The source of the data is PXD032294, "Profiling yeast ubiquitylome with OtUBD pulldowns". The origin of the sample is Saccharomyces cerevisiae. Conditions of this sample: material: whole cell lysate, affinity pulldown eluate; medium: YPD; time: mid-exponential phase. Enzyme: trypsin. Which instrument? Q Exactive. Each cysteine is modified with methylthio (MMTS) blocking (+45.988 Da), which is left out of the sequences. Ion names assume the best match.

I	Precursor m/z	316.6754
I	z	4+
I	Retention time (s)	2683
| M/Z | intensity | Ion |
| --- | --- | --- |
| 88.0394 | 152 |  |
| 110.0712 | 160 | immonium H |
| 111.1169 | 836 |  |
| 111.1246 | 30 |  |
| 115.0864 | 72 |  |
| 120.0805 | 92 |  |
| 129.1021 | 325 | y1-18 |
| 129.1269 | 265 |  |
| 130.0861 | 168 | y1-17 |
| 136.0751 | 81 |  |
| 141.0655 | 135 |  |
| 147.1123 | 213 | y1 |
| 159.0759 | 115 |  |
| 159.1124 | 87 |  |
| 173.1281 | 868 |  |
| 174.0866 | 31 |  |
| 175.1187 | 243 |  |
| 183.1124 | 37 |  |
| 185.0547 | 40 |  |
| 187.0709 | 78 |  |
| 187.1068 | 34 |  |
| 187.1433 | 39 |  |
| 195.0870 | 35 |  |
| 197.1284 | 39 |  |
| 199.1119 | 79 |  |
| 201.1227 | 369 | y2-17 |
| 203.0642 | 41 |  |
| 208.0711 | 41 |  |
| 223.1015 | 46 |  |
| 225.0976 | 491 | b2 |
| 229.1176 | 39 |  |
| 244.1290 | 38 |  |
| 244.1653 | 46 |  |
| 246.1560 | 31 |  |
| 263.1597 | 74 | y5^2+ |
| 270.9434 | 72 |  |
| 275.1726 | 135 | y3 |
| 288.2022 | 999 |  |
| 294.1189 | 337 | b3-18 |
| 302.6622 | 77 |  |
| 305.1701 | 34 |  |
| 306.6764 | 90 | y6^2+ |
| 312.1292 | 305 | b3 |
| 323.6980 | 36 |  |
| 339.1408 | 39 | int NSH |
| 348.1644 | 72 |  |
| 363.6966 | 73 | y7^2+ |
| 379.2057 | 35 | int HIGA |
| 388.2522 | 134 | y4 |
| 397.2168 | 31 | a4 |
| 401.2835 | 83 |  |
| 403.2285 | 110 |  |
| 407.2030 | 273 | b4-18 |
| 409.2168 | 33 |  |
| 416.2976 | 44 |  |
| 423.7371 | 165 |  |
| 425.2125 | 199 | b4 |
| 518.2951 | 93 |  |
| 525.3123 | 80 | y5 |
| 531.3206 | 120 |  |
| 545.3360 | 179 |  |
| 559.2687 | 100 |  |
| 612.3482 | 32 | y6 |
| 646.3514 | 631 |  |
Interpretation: SHSLINSHIGAK - almost certain, 99%
PTMs: none
Theoretical neutral mass: 1262.6731 Da
Error: -0.5 ppm
Matched intensity: 35%
Source protein: Myosin tail region-interacting protein MTI1 (BBC1, P47068)
Protein positions: 1013-1024